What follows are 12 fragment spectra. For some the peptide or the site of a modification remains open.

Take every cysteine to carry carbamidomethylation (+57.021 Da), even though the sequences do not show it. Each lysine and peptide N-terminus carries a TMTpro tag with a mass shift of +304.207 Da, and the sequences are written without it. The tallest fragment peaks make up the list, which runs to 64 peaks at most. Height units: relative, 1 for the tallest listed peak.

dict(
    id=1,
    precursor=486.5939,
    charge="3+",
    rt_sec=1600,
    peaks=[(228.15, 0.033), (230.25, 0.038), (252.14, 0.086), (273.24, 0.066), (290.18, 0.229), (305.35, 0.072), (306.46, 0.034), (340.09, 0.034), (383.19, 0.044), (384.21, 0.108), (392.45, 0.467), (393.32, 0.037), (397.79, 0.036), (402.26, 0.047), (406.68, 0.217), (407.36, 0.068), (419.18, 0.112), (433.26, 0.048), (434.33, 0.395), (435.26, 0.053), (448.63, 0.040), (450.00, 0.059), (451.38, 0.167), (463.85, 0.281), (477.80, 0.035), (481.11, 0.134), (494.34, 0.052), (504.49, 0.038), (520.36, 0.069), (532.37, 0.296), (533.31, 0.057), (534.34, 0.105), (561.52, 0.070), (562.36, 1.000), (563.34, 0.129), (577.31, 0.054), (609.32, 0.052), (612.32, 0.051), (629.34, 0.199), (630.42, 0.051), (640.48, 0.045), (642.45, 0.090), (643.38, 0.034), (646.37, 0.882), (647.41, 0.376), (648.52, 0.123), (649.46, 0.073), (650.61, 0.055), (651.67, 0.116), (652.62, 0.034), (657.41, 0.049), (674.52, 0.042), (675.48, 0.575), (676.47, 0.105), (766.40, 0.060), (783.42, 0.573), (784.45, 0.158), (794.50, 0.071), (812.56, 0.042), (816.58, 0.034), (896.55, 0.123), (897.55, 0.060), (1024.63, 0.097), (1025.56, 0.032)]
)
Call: EQIHNLEDR
Certainty: 99%
Molecular formula: C55[13C]7H101N17[15N]2O21; Matched intensity: 78%; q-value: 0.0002
Fragment matches: 562.36 is b2 | 646.37 is y5 | 675.48 is b3 | 783.42 is y6 | 392.45 is y6^2 | 434.33 is b1 | 647.41 is y5 iso1 | 532.37 is y4 | 463.85 is b5^2 | 290.18 is y2 | 406.68 is b4^2 | 629.34 is y5-17 | 784.45 is y6 iso1 | 563.34 is b2 iso1 | 896.55 is y7 | 419.18 is y3 | 676.47 is b3 iso1 | 534.34 is a2 | 1024.63 is y8 | 642.45 is b8^2 | 794.50 is b4-18 | 520.36 is b6^2 | 766.40 is y6-17 | 897.55 is y7 iso1 | 533.31 is y4 iso1 | 435.26 is b1 iso1 | 630.42 is y5-17 iso1 | 657.41 is b3-18 | 402.26 is y3-17 | 812.56 is b4 | 1025.56 is y8 iso1

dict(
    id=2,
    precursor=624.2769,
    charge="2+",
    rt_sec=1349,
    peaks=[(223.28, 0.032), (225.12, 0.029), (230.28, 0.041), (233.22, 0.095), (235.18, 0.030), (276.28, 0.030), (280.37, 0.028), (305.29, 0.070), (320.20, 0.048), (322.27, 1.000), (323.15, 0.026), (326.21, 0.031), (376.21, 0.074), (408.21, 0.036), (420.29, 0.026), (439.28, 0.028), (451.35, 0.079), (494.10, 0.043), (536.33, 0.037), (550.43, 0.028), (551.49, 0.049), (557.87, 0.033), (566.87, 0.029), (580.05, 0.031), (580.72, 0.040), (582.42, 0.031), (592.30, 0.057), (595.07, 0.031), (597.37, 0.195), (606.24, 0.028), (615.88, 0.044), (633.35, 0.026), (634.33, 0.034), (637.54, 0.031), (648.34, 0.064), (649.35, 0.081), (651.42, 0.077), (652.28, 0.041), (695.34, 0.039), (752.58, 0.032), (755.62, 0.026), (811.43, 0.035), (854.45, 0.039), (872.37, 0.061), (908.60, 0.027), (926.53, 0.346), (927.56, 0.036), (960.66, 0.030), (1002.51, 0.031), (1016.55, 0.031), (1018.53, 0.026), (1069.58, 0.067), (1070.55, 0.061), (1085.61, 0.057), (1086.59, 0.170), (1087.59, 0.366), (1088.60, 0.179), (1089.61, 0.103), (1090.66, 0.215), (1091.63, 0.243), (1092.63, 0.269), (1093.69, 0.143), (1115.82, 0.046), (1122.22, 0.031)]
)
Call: ACDCDFR
Certainty: 95%
Molecular formula: C44[13C]7H79N13[15N]2O17S2; Matched intensity: 37%; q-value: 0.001
Fragment matches: 322.27 is y2 | 926.53 is b5 | 597.37 is y4 | 651.42 is b3 | 305.29 is y2-17 | 872.37 is y6 | 652.28 is b3 iso1 | 695.34 is y5-17 | 854.45 is y6-18 | 536.33 is b2 | 927.56 is b5 iso1 | 811.43 is b4 | 633.35 is b3-18 | 420.29 is y3-17

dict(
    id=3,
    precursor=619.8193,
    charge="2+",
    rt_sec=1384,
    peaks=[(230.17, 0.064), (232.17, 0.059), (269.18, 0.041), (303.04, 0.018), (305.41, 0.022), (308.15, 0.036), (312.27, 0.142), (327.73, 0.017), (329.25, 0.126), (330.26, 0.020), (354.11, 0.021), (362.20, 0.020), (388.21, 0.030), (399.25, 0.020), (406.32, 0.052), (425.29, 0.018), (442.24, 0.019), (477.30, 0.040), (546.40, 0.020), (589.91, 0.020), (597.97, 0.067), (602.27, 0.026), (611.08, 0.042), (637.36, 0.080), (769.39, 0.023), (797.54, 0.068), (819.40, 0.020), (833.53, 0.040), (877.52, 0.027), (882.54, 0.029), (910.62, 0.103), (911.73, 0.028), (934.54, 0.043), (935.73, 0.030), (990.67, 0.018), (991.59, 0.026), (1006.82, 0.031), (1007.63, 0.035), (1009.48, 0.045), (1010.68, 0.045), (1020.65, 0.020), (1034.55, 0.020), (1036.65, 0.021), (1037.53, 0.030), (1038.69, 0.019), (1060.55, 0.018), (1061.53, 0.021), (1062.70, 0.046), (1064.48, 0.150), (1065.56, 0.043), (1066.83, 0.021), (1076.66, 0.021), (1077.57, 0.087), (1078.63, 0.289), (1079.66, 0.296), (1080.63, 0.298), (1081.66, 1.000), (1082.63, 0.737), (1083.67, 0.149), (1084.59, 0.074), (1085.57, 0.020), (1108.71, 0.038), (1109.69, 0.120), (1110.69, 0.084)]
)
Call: TACCIPGR
Certainty: 90%
Molecular formula: C44[13C]7H88N14[15N]2O15S2; Matched intensity: 20%; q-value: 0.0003
Fragment matches: 1064.48 is b7 | 312.27 is y3-17 | 329.25 is y3 | 910.62 is b5 | 637.36 is b3 | 797.54 is b4 | 232.17 is y2 | 406.32 is b1 | 1065.56 is b7 iso1 | 477.30 is b2 | 833.53 is y7 | 1007.63 is b6 | 882.54 is a5 | 911.73 is b5 iso1 | 602.27 is y5 | 769.39 is a4

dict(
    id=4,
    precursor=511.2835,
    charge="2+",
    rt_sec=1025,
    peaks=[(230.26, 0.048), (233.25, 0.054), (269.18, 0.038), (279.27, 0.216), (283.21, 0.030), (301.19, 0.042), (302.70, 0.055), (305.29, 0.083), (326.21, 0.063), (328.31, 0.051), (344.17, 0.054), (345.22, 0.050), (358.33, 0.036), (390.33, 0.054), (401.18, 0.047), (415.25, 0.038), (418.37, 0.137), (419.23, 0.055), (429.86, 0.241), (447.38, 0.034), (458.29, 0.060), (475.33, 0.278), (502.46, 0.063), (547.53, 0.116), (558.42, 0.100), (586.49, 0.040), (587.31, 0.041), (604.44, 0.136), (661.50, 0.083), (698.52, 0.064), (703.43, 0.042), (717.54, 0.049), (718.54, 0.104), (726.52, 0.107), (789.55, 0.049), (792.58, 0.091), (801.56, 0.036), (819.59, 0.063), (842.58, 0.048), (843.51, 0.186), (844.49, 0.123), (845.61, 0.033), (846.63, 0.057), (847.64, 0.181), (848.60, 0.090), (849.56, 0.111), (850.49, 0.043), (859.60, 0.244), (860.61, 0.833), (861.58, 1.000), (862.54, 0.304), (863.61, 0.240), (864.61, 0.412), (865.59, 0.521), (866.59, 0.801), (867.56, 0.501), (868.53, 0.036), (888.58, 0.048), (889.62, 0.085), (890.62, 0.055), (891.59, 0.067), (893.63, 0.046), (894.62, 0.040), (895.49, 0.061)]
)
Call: LEGGGER
Certainty: 90%
Molecular formula: C36[13C]7H73N11[15N]2O15; Matched intensity: 14%; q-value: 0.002
Fragment matches: 475.33 is y5 | 847.64 is b6 | 418.37 is y4 or b1 | 604.44 is y6 or b3 | 547.53 is b2 | 718.54 is b5 | 848.60 is b6 iso1 | 661.50 is b4 | 819.59 is a6 | 458.29 is y5-17

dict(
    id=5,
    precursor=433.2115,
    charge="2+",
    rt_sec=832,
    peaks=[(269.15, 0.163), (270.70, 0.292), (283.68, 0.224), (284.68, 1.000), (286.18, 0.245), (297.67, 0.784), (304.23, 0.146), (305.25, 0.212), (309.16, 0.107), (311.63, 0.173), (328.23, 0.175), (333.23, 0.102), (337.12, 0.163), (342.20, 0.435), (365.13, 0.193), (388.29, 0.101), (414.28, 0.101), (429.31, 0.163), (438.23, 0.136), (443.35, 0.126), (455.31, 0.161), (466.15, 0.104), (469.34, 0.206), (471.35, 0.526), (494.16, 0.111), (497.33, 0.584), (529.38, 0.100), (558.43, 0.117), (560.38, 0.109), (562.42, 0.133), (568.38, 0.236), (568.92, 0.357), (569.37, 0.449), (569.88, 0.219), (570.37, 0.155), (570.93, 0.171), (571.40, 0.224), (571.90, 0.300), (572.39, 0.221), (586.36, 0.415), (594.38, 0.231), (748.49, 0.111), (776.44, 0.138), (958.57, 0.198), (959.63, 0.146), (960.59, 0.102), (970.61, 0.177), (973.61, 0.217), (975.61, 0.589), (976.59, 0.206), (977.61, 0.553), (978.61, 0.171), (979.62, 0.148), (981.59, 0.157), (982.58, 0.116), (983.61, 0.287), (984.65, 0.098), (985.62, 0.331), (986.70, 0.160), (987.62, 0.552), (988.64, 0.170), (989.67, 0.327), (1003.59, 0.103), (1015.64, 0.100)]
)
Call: unidentified

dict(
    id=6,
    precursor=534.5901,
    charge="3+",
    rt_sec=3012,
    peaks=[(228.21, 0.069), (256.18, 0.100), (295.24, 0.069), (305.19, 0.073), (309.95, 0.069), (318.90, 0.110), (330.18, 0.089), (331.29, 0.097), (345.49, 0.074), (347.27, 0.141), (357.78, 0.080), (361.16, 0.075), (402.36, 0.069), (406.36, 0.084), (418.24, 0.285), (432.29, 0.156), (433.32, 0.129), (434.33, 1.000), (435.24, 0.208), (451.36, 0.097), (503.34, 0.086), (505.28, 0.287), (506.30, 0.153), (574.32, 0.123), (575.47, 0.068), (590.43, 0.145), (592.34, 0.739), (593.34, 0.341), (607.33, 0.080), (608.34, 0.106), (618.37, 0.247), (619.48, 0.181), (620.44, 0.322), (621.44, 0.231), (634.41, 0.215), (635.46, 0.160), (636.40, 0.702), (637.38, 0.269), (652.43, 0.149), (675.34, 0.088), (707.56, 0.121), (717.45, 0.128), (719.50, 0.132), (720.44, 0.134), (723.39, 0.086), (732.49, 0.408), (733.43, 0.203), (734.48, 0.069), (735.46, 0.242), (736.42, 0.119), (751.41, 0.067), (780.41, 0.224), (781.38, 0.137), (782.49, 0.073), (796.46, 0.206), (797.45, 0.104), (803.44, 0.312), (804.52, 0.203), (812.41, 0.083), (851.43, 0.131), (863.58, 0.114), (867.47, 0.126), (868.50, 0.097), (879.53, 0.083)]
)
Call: no reliable match

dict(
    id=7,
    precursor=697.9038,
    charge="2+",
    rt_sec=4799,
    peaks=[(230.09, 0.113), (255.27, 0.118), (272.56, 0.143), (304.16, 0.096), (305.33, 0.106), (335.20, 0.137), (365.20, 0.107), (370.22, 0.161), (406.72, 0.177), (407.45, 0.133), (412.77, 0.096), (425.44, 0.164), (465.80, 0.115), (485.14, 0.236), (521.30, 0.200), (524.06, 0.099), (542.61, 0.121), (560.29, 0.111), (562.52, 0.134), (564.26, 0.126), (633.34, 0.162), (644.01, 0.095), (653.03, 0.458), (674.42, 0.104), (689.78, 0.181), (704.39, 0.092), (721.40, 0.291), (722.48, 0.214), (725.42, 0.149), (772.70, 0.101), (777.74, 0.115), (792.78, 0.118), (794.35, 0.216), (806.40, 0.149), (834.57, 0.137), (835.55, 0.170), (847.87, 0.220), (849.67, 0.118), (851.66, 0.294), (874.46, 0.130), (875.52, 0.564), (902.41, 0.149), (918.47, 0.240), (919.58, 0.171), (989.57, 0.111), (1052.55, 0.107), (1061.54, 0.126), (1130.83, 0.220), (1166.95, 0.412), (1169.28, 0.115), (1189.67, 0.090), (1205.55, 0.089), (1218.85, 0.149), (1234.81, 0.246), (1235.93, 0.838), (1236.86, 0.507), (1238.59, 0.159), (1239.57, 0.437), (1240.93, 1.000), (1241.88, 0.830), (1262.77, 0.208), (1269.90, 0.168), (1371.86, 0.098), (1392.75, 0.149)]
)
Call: TDTVLILCR
Certainty: 55%
Competing matches: another sequence or form, 45%
Fragment matches: 721.40 is b4 | 521.30 is b2 | 335.20 is y2 | 834.57 is b5 | 874.46 is y7 | 989.57 is y8 | 674.42 is y5

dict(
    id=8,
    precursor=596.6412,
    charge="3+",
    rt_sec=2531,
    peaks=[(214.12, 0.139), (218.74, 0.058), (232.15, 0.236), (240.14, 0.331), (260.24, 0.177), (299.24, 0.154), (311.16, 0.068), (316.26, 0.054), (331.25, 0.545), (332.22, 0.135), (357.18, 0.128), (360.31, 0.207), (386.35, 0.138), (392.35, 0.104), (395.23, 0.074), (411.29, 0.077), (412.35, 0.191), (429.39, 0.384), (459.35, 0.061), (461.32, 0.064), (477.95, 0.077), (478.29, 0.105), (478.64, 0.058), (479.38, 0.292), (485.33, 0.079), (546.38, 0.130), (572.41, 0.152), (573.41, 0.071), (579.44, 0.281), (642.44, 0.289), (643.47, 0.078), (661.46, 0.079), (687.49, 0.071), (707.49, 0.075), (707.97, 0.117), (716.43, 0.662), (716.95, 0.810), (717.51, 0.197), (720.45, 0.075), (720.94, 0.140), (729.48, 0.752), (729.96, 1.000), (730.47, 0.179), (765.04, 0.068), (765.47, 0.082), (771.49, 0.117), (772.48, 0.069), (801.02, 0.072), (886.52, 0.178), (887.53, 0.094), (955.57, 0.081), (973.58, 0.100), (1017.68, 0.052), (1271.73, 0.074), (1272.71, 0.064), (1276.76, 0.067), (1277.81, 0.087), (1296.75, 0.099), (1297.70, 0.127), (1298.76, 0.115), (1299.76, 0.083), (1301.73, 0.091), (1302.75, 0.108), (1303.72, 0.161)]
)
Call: unknown

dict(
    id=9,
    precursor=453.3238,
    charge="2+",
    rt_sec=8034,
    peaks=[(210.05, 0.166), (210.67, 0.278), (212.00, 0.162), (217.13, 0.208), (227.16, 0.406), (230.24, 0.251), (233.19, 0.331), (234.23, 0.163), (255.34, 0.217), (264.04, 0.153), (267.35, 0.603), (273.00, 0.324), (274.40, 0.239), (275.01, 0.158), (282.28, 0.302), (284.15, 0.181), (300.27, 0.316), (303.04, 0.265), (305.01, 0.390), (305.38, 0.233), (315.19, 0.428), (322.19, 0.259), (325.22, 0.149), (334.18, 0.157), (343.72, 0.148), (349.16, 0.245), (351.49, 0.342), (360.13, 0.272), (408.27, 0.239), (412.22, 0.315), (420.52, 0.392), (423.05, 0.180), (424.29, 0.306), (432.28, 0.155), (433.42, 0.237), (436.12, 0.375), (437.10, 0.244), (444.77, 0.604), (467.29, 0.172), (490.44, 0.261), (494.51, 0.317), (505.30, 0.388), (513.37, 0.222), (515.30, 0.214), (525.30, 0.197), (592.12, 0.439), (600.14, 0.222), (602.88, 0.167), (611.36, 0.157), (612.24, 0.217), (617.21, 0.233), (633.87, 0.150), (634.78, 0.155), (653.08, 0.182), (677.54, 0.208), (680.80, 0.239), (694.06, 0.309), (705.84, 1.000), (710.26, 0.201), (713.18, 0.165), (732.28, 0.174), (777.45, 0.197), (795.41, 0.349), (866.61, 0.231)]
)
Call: unidentified

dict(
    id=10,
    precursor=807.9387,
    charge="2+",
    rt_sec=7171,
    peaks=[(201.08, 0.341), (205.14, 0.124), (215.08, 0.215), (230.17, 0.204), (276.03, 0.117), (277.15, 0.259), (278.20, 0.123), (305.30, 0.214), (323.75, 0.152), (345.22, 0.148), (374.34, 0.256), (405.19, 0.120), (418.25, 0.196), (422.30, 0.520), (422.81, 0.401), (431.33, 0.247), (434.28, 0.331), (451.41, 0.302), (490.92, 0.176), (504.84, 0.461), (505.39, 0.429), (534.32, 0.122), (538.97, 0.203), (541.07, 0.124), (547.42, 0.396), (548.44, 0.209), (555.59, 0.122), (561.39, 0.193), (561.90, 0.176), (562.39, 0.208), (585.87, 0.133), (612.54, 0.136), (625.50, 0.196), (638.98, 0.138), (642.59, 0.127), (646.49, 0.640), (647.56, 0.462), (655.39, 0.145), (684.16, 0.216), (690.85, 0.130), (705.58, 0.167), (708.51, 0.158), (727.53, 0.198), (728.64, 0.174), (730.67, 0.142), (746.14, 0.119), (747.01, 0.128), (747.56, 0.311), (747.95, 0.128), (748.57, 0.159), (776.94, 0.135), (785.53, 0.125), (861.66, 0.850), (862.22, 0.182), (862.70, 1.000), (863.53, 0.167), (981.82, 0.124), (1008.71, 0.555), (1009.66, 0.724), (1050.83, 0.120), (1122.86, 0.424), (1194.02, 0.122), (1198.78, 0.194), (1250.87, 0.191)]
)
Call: EIVTNFLAGFEA
Certainty: 95%
Molecular formula: C69[13C]7H116N14[15N]2O22; Matched intensity: 19%; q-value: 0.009
Fragment matches: 861.66 is b5 | 646.49 is b3 | 1008.71 is b6 | 547.42 is b2 | 434.28 is b1 | 747.56 is b4

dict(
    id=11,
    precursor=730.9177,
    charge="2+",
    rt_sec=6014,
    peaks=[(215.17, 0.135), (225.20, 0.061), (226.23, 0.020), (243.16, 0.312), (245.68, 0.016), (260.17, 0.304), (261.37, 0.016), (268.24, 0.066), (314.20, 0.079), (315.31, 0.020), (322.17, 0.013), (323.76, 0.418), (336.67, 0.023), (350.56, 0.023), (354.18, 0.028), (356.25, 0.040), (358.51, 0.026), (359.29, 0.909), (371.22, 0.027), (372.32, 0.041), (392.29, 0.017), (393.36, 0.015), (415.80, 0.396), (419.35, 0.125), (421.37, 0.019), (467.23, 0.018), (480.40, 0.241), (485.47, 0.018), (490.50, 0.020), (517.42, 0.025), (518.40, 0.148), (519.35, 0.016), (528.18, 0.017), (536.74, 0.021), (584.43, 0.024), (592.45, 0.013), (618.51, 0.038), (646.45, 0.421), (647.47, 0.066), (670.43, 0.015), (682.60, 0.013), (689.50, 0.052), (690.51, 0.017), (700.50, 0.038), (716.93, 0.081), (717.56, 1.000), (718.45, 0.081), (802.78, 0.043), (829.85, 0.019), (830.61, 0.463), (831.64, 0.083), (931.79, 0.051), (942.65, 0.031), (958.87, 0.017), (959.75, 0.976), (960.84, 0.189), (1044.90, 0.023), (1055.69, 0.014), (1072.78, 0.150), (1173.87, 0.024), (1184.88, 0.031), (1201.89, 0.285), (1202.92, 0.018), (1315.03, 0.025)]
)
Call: unidentified

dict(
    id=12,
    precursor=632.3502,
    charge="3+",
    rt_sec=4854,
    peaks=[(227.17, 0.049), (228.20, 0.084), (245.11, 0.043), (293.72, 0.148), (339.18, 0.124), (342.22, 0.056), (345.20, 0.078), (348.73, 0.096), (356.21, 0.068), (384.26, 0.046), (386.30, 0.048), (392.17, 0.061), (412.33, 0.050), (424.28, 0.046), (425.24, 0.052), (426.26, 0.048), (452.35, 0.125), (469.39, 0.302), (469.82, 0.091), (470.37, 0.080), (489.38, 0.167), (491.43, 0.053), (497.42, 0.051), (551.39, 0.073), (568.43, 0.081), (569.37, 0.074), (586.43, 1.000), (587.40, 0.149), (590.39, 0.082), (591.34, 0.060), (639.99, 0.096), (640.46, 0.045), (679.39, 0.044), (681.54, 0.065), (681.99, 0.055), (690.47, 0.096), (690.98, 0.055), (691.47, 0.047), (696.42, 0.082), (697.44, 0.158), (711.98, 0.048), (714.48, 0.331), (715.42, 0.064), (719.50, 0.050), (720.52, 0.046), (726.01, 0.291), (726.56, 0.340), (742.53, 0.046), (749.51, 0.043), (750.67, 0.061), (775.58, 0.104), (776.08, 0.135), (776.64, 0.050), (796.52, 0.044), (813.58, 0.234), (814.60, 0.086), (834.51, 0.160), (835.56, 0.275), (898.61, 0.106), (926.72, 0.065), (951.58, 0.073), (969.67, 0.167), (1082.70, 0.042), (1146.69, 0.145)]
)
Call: not identified

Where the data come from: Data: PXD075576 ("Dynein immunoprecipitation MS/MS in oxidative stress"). Sample: Homo sapiens. The study examines how oxidative stress triggers dynein-driven perinuclear clustering of organelles and whether this changes dynein's protein interactions. Dynein was immunoprecipitated from human cells under oxidative stress and control conditions, and co-precipitated proteins were quantified by TMT multiplexing. Cleaved with trypsin. Spectra were recorded on Orbitrap Eclipse using HCD fragmentation. Low-resolution MS/MS; allow 0.5 m/z on fragment masses.